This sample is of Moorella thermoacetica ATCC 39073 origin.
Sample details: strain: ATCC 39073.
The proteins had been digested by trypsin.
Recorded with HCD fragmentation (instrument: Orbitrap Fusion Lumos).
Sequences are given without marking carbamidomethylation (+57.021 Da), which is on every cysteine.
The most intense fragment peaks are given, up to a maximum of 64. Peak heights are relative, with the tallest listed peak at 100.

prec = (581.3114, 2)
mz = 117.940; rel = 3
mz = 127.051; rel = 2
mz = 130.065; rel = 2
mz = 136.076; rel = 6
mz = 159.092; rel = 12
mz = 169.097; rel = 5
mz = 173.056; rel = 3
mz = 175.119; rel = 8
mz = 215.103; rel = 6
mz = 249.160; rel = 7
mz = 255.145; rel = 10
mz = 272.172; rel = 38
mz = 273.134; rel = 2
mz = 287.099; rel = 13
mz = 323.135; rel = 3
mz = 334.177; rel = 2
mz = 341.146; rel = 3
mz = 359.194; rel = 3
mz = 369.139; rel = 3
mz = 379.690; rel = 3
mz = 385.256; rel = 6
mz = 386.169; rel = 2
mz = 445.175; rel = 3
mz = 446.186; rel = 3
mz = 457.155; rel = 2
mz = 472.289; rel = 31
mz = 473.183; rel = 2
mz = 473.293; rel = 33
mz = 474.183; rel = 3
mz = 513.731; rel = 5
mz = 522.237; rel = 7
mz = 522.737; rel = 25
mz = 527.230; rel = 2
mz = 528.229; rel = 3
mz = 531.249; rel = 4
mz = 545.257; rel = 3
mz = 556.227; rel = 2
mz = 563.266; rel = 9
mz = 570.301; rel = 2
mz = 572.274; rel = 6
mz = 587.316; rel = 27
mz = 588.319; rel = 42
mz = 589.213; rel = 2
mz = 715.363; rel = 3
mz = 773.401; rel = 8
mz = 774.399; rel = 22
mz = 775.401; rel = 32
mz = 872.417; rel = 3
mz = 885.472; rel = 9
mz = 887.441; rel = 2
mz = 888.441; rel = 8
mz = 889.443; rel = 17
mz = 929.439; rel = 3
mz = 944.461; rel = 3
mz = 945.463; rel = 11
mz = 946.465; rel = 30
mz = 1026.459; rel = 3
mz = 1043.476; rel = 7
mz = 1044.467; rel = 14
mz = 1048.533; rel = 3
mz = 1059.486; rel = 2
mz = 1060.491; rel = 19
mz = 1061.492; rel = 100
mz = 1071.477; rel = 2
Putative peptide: IYGLLENPDK
Certainty: 90%
Mods: none; Mass error: +0.4 ppm; Share of listed intensity explained: 5%; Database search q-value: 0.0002; From protein: Spore protein YkvP/CgeB glycosyl transferase-like domain-containing protein (Moth_0759, Q2RKG2); Location: 350-359; Organism: Moorella thermoacetica
Fragment assignments:
imm Y 136.076
a2 249.160
b3 334.177
y3 359.194
y6 715.363
y8 885.472
y9 1048.533